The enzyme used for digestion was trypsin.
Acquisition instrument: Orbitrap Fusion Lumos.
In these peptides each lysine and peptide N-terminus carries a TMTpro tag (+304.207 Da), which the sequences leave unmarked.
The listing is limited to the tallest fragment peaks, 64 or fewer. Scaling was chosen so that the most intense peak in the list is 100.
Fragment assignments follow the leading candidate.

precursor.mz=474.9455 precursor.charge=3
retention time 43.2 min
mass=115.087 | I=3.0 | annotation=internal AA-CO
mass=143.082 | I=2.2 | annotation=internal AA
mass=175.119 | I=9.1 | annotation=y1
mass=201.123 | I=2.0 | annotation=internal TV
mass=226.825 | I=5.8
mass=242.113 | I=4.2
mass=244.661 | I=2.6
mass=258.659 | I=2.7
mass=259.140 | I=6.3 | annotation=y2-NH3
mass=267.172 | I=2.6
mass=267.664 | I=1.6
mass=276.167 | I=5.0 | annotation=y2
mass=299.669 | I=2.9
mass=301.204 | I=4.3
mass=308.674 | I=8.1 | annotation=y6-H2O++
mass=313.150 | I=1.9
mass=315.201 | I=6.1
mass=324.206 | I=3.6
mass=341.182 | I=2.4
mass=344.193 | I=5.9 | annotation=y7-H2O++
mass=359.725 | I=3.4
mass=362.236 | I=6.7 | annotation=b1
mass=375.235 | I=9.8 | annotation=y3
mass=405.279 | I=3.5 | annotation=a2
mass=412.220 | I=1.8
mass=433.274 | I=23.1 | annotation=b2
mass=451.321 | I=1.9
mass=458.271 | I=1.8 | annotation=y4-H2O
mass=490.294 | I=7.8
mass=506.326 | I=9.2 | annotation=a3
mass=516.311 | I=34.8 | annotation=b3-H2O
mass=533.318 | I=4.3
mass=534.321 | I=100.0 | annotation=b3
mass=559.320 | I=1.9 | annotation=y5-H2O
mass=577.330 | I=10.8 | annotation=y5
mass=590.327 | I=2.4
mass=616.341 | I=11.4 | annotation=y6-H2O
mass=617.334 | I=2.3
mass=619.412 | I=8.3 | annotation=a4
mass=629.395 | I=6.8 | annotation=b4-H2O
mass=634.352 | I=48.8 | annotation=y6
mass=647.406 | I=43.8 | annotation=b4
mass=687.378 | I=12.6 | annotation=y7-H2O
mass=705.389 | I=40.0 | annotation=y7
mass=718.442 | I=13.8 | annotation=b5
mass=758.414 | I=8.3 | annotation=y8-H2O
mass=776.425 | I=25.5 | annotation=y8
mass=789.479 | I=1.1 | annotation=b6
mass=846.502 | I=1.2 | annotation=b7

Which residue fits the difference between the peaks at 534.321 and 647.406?
Observed difference: 113.085. Matching residue: leucine or isoleucine (L/I). Residue mass: 113.084.

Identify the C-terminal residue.
R = arginine.

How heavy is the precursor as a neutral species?
1421.815 Da, calculated as (m/z − 1.00728) × 3.

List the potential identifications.
GATIAAGTTVTR
Probability: 99%

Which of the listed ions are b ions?
b1, b2, b3, b4, b5, b6 and b7.